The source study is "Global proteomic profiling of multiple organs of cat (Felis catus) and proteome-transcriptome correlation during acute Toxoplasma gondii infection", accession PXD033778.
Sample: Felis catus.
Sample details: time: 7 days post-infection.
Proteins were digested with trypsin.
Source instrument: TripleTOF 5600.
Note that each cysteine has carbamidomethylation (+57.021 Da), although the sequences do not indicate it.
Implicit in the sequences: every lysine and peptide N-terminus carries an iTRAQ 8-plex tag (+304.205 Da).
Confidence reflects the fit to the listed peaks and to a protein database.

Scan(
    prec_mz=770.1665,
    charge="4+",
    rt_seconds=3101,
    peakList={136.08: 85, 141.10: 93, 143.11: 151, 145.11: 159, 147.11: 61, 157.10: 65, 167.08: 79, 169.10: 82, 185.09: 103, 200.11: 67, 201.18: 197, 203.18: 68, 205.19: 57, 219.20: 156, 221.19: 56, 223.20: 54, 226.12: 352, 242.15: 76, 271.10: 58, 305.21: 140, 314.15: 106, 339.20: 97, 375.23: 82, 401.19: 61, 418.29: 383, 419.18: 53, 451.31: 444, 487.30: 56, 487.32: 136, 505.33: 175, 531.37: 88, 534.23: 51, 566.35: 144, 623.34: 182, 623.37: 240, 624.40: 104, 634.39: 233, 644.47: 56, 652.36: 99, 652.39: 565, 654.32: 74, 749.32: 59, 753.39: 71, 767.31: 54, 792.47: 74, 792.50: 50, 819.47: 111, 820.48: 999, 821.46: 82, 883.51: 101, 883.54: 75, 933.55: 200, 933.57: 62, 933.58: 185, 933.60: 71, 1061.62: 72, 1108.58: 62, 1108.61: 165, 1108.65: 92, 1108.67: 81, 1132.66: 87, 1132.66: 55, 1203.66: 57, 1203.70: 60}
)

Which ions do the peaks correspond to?
y_1	451.31
y_2	566.35
y_3	623.37
y_5	883.51
y_7	1108.65
b_1	418.29
b_2	505.33
b_3	652.39
b_5	820.48
b_6	933.57
b_7	1061.62
b_8	1132.66
b_9	1203.70
b_2-H2O	487.32
b_3-H2O	634.39
a_3	624.40
internal PA-CO	141.10
internal PS-CO	157.10
internal PS-H2O	167.08
internal PA	169.10
internal PS	185.09
internal PQ	226.12
internal IQ	242.15
internal PQI	339.20
intact tag	305.21

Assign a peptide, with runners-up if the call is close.
* ISFPAIQAAPSFSNSFPQIFGDK	0.99

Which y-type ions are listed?
y1, y2, y3, y5 and y7.